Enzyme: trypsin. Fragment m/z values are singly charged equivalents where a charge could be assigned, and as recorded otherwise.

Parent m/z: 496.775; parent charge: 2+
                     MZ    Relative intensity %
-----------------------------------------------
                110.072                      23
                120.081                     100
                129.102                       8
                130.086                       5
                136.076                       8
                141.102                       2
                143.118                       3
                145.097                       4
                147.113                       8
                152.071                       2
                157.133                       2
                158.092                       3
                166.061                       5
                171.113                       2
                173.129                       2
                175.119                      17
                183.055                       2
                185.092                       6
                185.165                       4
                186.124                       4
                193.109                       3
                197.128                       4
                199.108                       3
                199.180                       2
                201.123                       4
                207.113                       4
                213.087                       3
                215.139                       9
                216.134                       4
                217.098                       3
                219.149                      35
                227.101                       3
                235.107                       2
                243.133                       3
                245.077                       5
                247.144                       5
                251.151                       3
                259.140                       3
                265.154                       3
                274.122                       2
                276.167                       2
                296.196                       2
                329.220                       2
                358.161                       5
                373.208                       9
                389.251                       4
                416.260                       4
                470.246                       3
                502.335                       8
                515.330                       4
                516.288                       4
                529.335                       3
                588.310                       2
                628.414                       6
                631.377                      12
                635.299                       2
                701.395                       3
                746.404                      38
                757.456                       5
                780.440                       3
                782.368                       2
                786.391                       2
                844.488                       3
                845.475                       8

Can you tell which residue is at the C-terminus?
Arginine (R)

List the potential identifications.
FVDELLTR - 99%

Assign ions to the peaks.
imm(F) 120.081
y_1-NH3 158.092
y_1 175.119
int(LT-H2O) 197.128
int(LT) 215.139
a_2 219.149
int(EL) 243.133
int(DE) 245.077
b_2 247.144
y_2-NH3 259.140
y_2 276.167
int(DEL) 358.161
y_3 389.251
y_4 502.335
y_5 631.377
y_6 746.404
y_7 845.475

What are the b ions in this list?
b2.

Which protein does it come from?
Myeloid differentiation primary response protein MyD88 (LOC118266669, A0A9R0D0B0, Spodoptera frugiperda), residues 182 to 189 (shared; other genes: 1).